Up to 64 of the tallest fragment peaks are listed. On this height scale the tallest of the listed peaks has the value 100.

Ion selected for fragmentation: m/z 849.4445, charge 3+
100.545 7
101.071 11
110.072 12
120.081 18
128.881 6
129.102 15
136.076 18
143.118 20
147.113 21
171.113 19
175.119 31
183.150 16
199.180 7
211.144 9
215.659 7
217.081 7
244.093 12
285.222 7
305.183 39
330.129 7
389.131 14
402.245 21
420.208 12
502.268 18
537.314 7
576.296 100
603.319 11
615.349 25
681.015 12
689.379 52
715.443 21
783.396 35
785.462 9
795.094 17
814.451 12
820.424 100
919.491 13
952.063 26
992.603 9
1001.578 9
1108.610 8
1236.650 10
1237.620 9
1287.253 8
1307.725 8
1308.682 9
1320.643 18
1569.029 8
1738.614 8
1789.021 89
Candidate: GLPLYQLAQLEGTDQVMLGVDGTK (fairly high)
Modified residues: none | Molecular formula: C112H184N28O37S | Monoisotopic mass: 2545.3098 Da | Matched intensity: 55% | Bond coverage: 10 of 23 | From protein: Post-transcriptional regulator MKT1 (MKT1, Q587E3) | Organism: Trypanosoma brucei | Measured neutral mass: 2545.312 Da | Order taken from the database: G1-L2, P3-L7, A8-E11, G12-Q15, G19-V20, G22-T23
What each peak is:
101.07: Q immonium
129.10: y1-18
136.08: Y immonium
143.12: a2
147.11: y1
171.11: b2
183.15: int(LP-28)
211.14: int(LP)
217.08: int(TD)
244.09: int(DQ)
305.18: y3
420.21: y4
502.27: int(PLYQ)
576.30: y6
615.35: int(PLYQL)
689.38: y7
785.46: b7
820.42: y8
919.49: y9
1236.65: y23-17^2
1320.64: y13

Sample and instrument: Sample: Trypanosoma brucei. Experimental condition: material: cells; time: bloodstream form. The peptides result from digestion with trypsin. The instrument used was Q Exactive. Multiply charged fragments may be listed at their singly charged m/z, since the data were charge-deconvoluted.